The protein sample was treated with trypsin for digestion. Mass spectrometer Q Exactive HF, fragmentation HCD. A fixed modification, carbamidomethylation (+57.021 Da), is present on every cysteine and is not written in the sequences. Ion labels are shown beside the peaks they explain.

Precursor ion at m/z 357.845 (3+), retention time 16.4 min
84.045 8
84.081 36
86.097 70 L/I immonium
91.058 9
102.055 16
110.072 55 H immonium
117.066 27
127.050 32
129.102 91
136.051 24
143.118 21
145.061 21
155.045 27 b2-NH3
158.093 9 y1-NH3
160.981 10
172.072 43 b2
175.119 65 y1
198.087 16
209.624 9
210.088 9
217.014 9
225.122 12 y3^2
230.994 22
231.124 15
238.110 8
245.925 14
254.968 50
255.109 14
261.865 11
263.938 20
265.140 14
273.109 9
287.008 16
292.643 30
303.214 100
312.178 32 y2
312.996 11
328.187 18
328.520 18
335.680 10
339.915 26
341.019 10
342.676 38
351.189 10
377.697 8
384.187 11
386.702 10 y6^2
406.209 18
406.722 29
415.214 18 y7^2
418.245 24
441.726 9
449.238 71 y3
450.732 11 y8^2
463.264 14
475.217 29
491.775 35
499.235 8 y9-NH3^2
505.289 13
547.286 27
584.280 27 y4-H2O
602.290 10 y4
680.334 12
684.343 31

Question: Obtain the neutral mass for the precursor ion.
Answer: Multiplying (m/z − 1.00728) by 3 gives a neutral mass of 1070.513 Da.

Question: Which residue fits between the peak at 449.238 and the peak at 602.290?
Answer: The spacing comes out at 153.052. That corresponds to histidine (H) with oxidation, residue mass 153.054.

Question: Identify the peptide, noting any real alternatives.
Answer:
1. GNAGGLH[Oxidation]HHR, 0.90

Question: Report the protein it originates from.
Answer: Large ribosomal subunit protein uL15 (RPL27A, P46776), residues 33 to 42.

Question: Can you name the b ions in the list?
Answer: b2.